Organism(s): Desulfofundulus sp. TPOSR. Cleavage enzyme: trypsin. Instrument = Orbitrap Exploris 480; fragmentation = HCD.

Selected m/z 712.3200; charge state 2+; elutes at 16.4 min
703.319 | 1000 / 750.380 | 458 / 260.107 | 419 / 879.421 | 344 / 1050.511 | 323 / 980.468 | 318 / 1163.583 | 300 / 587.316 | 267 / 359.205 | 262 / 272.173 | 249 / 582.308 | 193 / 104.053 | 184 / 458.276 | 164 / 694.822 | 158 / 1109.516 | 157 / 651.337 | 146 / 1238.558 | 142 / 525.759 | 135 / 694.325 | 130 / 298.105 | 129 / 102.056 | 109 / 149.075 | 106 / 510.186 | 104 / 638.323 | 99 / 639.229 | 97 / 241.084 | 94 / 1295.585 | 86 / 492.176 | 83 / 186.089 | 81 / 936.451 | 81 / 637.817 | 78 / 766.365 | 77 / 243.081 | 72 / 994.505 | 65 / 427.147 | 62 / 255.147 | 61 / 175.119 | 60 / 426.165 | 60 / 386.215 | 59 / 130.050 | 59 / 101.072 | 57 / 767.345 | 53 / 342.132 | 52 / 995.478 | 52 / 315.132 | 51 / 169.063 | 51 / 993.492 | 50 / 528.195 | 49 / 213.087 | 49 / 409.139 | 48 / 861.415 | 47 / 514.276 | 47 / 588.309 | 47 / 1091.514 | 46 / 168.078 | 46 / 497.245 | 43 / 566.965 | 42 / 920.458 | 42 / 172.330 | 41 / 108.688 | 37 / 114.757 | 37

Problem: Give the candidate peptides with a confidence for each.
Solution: QGEETEYEVSPR (90%)

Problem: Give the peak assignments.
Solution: precursor-H2O^2+ = 703.319 | y6 = 750.380 | y7 = 879.421 | y8 = 980.468 | y5 = 587.316 | y3 = 359.205 | y2 = 272.173 | y4 = 458.276 | y9 = 1109.516 | y10 = 1238.558 | b3-NH3 = 298.105 | imm. E = 102.056 | y11 = 1295.585 | b2 = 186.089 | b4-NH3 = 427.147 | y2-NH3 = 255.147 | y1 = 175.119 | b4-H2O = 426.165 | a1 = 101.072 | b3 = 315.132 | b2-NH3 = 169.063 | b5-NH3 = 528.195 | y7-H2O = 861.415 | y9-H2O = 1091.514 | b2-H2O = 168.078

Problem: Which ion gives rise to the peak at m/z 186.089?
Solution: The peak at m/z 186.089 is assigned to b2, which represents the first 2 residues (QG), charge 1+.

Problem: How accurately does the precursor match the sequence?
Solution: We calculate m/z 712.3204, so the error is -0.6 ppm.

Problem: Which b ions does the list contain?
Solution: b2 and b3.